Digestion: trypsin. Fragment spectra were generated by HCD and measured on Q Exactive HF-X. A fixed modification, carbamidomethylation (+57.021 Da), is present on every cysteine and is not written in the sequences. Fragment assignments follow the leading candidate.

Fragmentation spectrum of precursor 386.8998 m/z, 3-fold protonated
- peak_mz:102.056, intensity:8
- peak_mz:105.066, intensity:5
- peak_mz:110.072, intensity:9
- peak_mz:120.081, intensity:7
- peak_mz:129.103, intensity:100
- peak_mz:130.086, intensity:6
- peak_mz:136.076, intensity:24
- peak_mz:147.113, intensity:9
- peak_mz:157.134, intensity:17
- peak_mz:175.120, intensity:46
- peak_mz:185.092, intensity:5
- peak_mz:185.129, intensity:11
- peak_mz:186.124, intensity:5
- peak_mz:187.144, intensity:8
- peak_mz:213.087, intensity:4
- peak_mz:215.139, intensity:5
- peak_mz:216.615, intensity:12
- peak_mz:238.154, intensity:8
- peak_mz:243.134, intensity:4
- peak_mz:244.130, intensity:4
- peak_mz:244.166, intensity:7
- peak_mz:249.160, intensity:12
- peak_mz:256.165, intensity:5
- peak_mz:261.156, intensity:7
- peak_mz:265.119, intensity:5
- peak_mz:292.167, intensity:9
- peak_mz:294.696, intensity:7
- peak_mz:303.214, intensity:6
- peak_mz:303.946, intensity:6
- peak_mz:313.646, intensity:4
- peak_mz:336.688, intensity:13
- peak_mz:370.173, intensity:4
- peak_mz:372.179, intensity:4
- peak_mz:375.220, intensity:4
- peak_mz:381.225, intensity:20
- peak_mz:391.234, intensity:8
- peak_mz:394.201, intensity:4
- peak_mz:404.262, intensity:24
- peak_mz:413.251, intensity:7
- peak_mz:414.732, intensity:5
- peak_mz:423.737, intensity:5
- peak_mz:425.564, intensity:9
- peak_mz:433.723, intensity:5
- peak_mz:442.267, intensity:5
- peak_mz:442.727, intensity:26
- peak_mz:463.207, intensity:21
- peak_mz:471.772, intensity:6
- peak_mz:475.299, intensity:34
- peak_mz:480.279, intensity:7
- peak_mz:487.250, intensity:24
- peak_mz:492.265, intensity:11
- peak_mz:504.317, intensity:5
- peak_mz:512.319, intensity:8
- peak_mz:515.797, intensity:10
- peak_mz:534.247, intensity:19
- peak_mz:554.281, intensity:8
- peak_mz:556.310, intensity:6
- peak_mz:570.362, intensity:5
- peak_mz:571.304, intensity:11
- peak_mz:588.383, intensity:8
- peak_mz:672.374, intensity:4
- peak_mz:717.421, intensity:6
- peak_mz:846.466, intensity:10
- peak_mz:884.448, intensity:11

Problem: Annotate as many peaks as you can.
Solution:
* 102.056 = imm E
* 175.120 = y(1)
* 238.154 = y(4)++
* 294.696 = y(5)++
* 303.214 = y(2)
* 372.179 = internal LEE
* 381.225 = p-NH3+++
* 404.262 = y(3)
* 414.732 = y(7)-H2O++
* 423.737 = y(7)++
* 442.267 = b(4)
* 471.772 = y(8)-NH3++
* 475.299 = y(4)
* 480.279 = y(8)++
* 515.797 = y(9)++
* 554.281 = b(5)-NH3
* 571.304 = b(5)
* 588.383 = y(5)
* 717.421 = y(6)
* 846.466 = y(7)

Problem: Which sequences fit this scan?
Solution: {"KALEELATKR": 0.99}